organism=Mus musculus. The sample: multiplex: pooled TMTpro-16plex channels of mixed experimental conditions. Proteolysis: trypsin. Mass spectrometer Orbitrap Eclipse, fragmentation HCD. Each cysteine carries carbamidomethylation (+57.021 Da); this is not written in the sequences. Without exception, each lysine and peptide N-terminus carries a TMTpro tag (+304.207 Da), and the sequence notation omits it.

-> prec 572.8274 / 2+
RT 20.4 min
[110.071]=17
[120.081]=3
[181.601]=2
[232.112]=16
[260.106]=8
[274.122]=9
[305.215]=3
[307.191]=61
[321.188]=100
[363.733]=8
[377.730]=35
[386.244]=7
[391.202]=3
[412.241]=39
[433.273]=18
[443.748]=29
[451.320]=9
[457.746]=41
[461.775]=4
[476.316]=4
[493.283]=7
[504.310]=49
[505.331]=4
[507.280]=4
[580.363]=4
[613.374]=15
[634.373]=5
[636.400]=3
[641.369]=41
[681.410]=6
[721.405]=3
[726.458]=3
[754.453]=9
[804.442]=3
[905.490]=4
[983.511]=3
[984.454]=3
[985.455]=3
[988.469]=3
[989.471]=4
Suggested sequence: QAHLCVL
Probability: 98%
Not ruled out: n/a
Theoretical neutral mass: 1143.6395 Da; Precursor mass error: +0.6 ppm; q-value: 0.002; From protein: Small ribosomal subunit protein eS12 (Rps12, P63323); Species: Mus musculus; Neutral mass: 1143.640 Da; Stretches of unproven order: none
Peaks accounted for:
110.071  imm(H)
305.215  tag ion
377.730  b4++
391.202  y3
433.273  b1
457.746  b5++
476.316  a2
504.310  b2
507.280  b6++
613.374  a3
641.369  b3
726.458  a4
754.453  b4